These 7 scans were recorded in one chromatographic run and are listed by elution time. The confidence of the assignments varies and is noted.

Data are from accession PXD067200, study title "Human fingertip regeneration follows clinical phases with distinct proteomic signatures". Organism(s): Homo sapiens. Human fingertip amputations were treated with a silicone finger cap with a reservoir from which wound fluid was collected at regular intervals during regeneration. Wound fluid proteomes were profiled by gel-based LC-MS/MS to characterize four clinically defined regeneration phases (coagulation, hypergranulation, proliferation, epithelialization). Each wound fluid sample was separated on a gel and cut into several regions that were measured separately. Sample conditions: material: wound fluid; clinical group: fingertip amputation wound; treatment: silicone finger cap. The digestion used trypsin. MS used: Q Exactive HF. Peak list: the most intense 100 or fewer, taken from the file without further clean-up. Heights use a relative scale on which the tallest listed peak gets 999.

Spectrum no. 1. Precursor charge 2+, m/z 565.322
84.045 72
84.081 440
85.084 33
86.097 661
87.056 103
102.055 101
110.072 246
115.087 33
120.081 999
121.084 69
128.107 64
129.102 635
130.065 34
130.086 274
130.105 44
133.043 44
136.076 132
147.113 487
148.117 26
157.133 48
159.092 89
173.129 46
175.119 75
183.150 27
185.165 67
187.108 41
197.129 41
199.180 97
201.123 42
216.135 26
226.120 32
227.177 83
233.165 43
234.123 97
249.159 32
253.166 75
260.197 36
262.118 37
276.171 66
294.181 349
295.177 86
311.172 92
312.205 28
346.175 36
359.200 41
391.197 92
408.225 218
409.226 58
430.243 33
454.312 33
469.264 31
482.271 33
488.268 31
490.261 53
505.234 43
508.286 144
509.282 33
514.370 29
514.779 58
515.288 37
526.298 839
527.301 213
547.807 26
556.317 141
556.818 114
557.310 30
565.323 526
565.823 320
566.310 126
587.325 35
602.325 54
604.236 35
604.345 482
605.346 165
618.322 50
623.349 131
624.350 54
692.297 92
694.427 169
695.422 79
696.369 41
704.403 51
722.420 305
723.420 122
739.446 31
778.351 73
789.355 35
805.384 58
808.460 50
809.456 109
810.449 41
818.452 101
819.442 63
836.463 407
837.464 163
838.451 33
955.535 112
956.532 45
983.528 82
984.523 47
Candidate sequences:
#1 (ac)-LRVDPVNFK [85%]
Matched peaks: 84.081 = imm. K-NH3 | 85.084 = imm. K-NH3 M+1 | 86.097 = imm. L/I | 87.056 = imm. N | 120.081 = imm. F | 121.084 = imm. F M+1 | 128.107 = a1 | 129.102 = y1-H2O | 130.086 = y1-NH3 | 130.105 = y1-H2O M+1 | 147.113 = y1 | 148.117 = y1 M+1 | 197.129 = PV internal | 234.123 = NF-CO internal | 262.118 = NF internal | 276.171 = y2-H2O | 294.181 = y2 | 295.177 = b2-NH3 | 311.172 = PVN internal | 312.205 = b2 | 391.197 = y3-NH3 | 408.225 = y3 | 409.226 = y3 M+1 | 490.261 = y4-NH3 | 508.286 = b4-H2O | 526.298 = b4 | 527.301 = b4 M+1 | 556.317 = prec-H2O++ | 556.818 = prec-H2O++ M+1 | 565.323 = prec++ | 565.823 = prec++ M+1 | 587.325 = y5-NH3 | 604.345 = y5 | 605.346 = y5 M+1 | 623.349 = b5 | 624.350 = b5 M+1 | 694.427 = a6 | 704.403 = b6-H2O | 722.420 = b6 | 723.420 = b6 M+1 | 819.442 = b7-NH3 | 836.463 = b7 | 837.464 = b7 M+1 | 955.535 = a8 | 956.532 = a8 M+1 | 983.528 = b8 | 984.523 = b8 M+1

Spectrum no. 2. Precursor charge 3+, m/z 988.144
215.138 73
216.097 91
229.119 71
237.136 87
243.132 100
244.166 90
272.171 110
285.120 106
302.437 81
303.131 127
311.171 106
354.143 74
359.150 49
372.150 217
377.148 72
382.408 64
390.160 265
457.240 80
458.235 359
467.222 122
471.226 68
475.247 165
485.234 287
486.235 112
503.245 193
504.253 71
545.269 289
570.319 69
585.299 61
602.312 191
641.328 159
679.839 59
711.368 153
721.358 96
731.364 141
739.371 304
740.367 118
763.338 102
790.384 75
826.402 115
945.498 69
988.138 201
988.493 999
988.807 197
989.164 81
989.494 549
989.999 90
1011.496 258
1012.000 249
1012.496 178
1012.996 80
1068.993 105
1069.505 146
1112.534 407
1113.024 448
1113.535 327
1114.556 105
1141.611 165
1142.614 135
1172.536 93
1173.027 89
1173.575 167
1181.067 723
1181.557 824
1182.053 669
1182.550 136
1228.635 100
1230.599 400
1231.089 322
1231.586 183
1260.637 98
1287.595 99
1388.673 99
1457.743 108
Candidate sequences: none found

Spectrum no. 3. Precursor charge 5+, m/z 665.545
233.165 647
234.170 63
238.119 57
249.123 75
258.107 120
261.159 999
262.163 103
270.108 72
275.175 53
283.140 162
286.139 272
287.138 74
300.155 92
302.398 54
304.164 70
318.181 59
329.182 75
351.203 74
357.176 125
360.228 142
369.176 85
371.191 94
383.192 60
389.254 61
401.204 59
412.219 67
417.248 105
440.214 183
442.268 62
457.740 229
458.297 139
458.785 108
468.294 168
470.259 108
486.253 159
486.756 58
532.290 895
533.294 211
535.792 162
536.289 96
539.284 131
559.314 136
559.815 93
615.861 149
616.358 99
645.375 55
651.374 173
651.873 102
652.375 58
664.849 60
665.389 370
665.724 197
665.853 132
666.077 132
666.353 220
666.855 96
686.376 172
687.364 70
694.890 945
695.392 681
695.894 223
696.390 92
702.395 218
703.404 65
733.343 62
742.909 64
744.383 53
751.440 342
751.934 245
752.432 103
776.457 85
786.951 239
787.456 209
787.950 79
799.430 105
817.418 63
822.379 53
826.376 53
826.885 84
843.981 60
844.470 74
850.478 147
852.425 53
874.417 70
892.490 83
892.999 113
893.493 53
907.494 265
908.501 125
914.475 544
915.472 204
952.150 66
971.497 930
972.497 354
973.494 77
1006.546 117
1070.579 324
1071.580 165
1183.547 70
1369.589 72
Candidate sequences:
#1 VADALTNAVAHVDDM(ox)PNALSALSDLHAHK(ac)LR [25%]
Matched peaks: 286.139 = b3 | 329.182 = a4 | 357.176 = b4 | 442.268 = a5 | 458.785 = y7++ | 470.259 = b5 | 532.290 = b11++ | 686.376 = y12-H2O++ | 742.909 = y13-H2O++ | 844.470 = y15++ | 892.999 = y16++ | 893.493 = y16++ M+1 | 952.150 = y26+++

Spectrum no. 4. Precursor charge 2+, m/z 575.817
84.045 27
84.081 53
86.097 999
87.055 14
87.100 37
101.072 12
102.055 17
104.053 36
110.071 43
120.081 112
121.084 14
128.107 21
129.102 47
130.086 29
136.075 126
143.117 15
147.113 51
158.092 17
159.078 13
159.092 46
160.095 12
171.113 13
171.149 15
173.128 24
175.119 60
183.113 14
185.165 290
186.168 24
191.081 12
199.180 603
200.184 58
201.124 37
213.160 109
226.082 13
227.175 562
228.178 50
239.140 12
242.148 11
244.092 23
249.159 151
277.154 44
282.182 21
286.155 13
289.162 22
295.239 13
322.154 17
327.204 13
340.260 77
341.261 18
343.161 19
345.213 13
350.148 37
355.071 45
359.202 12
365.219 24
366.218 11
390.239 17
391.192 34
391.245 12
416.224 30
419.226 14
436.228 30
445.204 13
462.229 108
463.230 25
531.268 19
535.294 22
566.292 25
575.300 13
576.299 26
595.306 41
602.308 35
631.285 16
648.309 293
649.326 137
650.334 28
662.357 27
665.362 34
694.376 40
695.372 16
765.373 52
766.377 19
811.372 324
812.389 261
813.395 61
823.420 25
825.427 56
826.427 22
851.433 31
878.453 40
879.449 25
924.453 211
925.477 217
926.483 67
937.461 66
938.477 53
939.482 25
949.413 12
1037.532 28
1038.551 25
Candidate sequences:
#1 LLIYWAS(fo)TR [50%]
#2 LLIYWAST(fo)R [35%]
Matched peaks for the first candidate: 86.097 = imm. L/I | 87.100 = imm. L/I M+1 | 136.075 = imm. Y | 158.092 = y1-NH3 | 159.092 = imm. W | 160.095 = imm. W M+1 | 175.119 = y1 | 199.180 = a2 | 200.184 = a2 M+1 | 227.175 = b2 | 228.178 = b2 M+1 | 249.159 = IY-CO internal | 277.154 = IY internal | 322.154 = YW-CO internal | 340.260 = b3 | 341.261 = b3 M+1 | 350.148 = YW internal | 390.239 = LIY internal | 391.192 = y3 | 445.204 = y4-NH3 | 462.229 = y4 | 463.230 = IYW internal | 631.285 = y5-NH3 | 648.309 = y5 | 811.372 = y6 | 924.453 = y7 | 1037.532 = y8

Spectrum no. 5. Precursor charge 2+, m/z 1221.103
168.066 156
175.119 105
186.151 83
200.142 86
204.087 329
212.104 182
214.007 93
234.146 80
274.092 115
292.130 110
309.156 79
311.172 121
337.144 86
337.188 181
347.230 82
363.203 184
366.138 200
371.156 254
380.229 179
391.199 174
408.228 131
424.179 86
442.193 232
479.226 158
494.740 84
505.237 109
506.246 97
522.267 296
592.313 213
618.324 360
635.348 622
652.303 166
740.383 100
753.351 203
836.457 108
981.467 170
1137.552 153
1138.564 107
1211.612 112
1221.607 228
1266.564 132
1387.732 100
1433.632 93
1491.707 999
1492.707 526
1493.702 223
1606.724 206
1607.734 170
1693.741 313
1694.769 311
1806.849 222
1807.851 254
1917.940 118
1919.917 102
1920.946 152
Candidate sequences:
#1 (+26)-QGPVNLLSDPEQGVEVTGQYER [90%]
Matched peaks: 175.119 = y1 | 212.104 = b2 | 292.130 = b3-NH3 | 309.156 = b3 | 311.172 = PVN internal | 380.229 = a4 | 391.199 = b4-NH3 | 408.228 = b4 | 505.237 = b5-NH3 | 522.267 = b5 | 618.324 = b6-NH3 | 635.348 = b6 | 652.303 = y5 | 753.351 = y6 | 981.467 = y8 | 1137.552 = y10 | 1138.564 = y10 M+1 | 1491.707 = y13 | 1492.707 = y13 M+1 | 1493.702 = y13 M+2 | 1606.724 = y14 | 1607.734 = y14 M+1 | 1693.741 = y15 | 1806.849 = y16 | 1807.851 = y16 M+1 | 1919.917 = y17

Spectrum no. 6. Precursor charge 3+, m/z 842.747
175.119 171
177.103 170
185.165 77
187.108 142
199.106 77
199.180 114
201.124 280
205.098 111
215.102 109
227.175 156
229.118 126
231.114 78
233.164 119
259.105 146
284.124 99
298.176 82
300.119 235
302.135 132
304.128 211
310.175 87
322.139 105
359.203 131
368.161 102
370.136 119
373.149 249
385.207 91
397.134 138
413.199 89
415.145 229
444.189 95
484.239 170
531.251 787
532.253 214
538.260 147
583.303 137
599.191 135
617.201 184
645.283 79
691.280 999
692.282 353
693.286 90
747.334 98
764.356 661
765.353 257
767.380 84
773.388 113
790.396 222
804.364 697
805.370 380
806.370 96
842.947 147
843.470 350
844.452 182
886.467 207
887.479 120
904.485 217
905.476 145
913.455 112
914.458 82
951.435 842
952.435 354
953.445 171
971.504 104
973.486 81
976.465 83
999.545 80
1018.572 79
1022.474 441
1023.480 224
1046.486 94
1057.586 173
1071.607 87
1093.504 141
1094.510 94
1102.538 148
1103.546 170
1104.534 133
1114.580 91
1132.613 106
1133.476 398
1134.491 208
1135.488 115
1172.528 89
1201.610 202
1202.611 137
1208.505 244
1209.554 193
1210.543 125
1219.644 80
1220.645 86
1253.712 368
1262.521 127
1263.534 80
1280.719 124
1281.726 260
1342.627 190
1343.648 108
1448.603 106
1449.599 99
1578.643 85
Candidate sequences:
#1 EVGTPHGIILDSVDAAFIC(cam)PGSS(fo)R [45%]
#2 EVGTPHGIILDSVDAAFIC(cam)PGS(fo)SR [45%]
Matched peaks for the first candidate: 175.119 = y1 | 201.124 = a2 | 229.118 = b2 | 284.124 = DSV-H2O internal | 302.135 = DSV internal | 484.239 = b5 | 531.251 = y5 | 532.253 = y5 M+1 | 538.260 = y10-H2O++ | 691.280 = y6 | 692.282 = y6 M+1 | 693.286 = y6 M+2 | 773.388 = b8-H2O | 804.364 = y7 | 805.370 = y7 M+1 | 806.370 = y7 M+2 | 886.467 = b9-H2O | 904.485 = b9 | 951.435 = y8 | 952.435 = y8 M+1 | 953.445 = y8 M+2 | 1022.474 = y9 | 1023.480 = y9 M+1 | 1093.504 = y10 | 1094.510 = y10 M+1 | 1114.580 = b11-H2O | 1201.610 = b12-H2O | 1202.611 = b12-H2O M+1 | 1219.644 = b12 | 1220.645 = b12 M+1

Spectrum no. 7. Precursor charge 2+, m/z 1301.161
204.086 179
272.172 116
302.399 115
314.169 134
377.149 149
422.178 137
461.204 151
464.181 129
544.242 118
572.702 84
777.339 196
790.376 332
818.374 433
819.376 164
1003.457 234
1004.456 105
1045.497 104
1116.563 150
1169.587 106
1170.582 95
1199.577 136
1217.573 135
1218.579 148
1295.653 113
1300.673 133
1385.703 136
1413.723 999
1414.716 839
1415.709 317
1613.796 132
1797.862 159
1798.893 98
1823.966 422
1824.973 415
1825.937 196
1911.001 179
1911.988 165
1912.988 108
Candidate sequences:
#1 FSPEAASRRGLSTAEMNAVEAIHR via the M+1 peak [15%]
#2 AEIDNVKKQC(cam)ANLQNAIADAEQR via the M+2 peak [15%]
Matched peaks for the first candidate: 314.169 = EAI internal | 461.204 = b4 | 1169.587 = y10 | 1170.582 = y10 M+1 | 1413.723 = b14-H2O | 1414.716 = b14-H2O M+1 | 1415.709 = b14-H2O M+2 | 1911.001 = y17